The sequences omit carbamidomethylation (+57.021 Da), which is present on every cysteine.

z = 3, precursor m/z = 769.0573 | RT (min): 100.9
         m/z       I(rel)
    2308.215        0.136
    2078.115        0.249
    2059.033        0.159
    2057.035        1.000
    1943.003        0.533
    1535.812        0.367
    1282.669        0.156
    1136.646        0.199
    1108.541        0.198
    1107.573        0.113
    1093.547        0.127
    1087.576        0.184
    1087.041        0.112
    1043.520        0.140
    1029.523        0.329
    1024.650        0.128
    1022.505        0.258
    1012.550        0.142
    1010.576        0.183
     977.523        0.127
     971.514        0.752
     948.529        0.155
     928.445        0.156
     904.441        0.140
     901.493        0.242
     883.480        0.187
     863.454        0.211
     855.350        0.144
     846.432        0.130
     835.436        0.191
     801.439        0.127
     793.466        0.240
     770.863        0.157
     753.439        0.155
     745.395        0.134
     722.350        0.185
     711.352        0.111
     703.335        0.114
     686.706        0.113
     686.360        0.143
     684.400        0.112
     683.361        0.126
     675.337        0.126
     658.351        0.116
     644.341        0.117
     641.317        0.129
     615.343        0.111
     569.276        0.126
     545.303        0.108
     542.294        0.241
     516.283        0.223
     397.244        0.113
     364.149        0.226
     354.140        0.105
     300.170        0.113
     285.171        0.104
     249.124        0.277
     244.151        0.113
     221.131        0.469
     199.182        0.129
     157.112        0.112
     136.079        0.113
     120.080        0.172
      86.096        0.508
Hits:
#1 TFDPTYGYELAVIIQDGM[+15.9949]KK 0.90
Modified residues: oxidation on M18; Calculated monoisotopic mass: 2304.1348 Da; Bonds covered: 5 of 19; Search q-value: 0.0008; Neutral mass: 2304.150 Da; Order taken from the database: T1-F2, P4-V12, Q15-K20
Fragment matches: 722.350 y6; 835.436 y7; 948.529 y8; 971.514 y17++; 2057.035 y18; 249.124 b2; 364.149 b3; 658.351 y6-CH4SO; 863.454 y15-H2O++; 1093.547 y19-H2O++; 221.131 a2; 86.096 immonium L/I; 120.080 immonium F; 136.079 immonium Y

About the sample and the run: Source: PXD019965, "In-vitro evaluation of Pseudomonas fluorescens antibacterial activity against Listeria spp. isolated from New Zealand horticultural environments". The sample derives from Pseudomonas fluorescens. Experimental condition: material: cells; medium: BHI broth; time: 24 h growth; extract: whole-cell lysate, tryptic digest. The protease here was trypsin. The data come from TripleTOF 6600.